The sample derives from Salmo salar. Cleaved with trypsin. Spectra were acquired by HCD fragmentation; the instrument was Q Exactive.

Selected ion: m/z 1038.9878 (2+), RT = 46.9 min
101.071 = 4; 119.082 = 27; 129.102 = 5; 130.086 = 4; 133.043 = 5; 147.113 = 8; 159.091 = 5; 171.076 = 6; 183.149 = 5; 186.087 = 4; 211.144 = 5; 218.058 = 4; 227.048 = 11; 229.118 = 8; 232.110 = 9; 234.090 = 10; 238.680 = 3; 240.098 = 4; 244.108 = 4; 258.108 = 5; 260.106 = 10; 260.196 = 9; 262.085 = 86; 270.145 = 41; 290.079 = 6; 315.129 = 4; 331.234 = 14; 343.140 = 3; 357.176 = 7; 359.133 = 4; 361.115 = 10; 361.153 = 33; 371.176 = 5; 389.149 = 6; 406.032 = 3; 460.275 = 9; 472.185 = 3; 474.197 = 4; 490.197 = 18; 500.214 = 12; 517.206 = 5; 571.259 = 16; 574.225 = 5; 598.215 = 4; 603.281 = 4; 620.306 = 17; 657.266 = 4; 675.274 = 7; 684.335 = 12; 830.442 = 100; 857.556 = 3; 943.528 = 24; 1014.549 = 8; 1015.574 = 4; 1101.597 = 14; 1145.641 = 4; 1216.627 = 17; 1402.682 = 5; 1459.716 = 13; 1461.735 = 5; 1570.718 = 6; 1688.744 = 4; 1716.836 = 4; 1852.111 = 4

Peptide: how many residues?
18 amino acid residues.

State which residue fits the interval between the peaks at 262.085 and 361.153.
The gap comes to 99.068. The residue that fits is valine (V), residue mass 99.068.

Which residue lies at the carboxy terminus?
Lysine, i.e. K.

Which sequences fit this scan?
- TC[Carbamidomethyl]VEQGWDSALPIC[Carbamidomethyl]EALK, 99%

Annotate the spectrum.
101.071 = immonium Q; 129.102 = y1-H2O; 130.086 = y1-NH3; 133.043 = immonium C(cam); 147.113 = y1; 159.091 = immonium W; 183.149 = int. LP-CO; 186.087 = int. QG; 211.144 = int. LP; 229.118 = int. VE; 232.110 = int. C[Carbamidomethyl]V-CO; 234.090 = a2; 240.098 = int. EQ-H2O; 244.108 = int. GW; 258.108 = int. EQ; 260.106 = int. C[Carbamidomethyl]V; 260.196 = y2; 262.085 = b2; 290.079 = int. C[Carbamidomethyl]E; 315.129 = int. EQG; 331.234 = y3; 343.140 = b3-H2O; 357.176 = int. VEQ; 359.133 = int. GWD; 361.115 = int. C[Carbamidomethyl]EA; 361.153 = b3; 371.176 = int. PIC[Carbamidomethyl]; 389.149 = int. C[Carbamidomethyl]VE; 460.275 = y4; 472.185 = b4-H2O; 474.197 = int. IC[Carbamidomethyl]EA; 490.197 = b4; 500.214 = int. PIC[Carbamidomethyl]E; 517.206 = int. C[Carbamidomethyl]VEQ; 603.281 = y5-NH3; 620.306 = y5; 657.266 = b6-H2O; 675.274 = b6; 684.335 = int. PIC[Carbamidomethyl]EAL; 830.442 = y7; 943.528 = y8; 1014.549 = y9; 1101.597 = y10; 1216.627 = y11; 1402.682 = y12; 1459.716 = y13; 1716.836 = y15

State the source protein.
Complement factor H (LOC106595673, A0ABM3CBC1), residues 130 to 147.

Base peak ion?
The ion y7 accounts for m/z 830.442: the last 7 residues (PICEALK), charge 1+.